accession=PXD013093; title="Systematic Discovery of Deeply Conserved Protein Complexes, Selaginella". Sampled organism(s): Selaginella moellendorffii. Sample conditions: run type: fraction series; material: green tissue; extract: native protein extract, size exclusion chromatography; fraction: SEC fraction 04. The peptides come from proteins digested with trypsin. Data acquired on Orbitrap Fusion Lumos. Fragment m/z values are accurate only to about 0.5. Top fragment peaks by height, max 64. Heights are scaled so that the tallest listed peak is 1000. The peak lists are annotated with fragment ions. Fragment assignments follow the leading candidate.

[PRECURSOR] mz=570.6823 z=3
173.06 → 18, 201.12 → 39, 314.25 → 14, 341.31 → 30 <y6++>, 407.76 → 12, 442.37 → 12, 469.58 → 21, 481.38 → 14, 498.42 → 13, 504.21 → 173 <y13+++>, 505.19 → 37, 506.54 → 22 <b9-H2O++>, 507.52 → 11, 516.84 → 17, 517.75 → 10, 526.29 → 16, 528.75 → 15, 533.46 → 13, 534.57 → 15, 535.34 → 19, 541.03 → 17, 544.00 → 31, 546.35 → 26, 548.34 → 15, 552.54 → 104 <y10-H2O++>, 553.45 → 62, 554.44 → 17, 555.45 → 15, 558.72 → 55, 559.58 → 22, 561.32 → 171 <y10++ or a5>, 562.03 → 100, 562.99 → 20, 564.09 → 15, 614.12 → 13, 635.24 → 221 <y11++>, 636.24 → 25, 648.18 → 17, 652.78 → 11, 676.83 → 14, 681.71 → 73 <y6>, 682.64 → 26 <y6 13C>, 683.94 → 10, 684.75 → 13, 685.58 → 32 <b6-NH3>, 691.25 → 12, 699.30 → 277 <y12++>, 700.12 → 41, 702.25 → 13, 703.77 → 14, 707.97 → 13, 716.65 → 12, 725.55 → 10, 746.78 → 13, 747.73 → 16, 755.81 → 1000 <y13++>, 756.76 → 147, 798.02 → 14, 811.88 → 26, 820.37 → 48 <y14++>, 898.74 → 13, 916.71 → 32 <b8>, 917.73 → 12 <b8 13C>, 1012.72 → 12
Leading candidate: AELQFLTLLPALRPK
Certainty: very strong
Modifications: none
Calculated monoisotopic mass: 1709.0240 Da
Precursor error: +0.6 ppm
Cleavages seen: 6 of 14
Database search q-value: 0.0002
Measured neutral mass: 1709.025 Da
Residues the ladder does not order: F5-L8, P10-K15